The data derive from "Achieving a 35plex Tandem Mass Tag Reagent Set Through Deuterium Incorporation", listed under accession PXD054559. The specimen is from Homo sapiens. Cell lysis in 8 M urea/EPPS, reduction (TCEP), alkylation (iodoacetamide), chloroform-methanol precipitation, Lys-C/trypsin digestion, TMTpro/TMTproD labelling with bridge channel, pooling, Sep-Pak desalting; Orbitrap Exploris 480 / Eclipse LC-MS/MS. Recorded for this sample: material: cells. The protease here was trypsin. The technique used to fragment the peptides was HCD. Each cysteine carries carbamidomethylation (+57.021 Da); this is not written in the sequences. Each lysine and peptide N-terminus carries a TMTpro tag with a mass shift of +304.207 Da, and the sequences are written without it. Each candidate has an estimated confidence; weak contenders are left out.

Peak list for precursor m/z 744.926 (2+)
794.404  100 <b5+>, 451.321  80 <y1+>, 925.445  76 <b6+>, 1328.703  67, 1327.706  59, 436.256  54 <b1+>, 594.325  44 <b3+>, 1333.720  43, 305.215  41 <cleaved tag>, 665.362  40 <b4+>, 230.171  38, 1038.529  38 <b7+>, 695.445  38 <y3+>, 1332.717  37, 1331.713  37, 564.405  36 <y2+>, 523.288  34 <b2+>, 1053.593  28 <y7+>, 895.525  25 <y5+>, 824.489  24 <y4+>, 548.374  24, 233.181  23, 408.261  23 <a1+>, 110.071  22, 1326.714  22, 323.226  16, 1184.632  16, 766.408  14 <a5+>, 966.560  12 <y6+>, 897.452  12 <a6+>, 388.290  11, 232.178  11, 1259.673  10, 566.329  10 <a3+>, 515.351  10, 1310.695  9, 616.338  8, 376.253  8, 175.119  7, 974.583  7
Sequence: MSAAEMLK (confidence 99%)
Elemental formula: C52[13C]14H115N11[15N]4O18S2
Monoisotopic mass: 1487.8337 Da
Matched intensity: 60%
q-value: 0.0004
Organism: Homo sapiens
Measured neutral mass: 1487.837 Da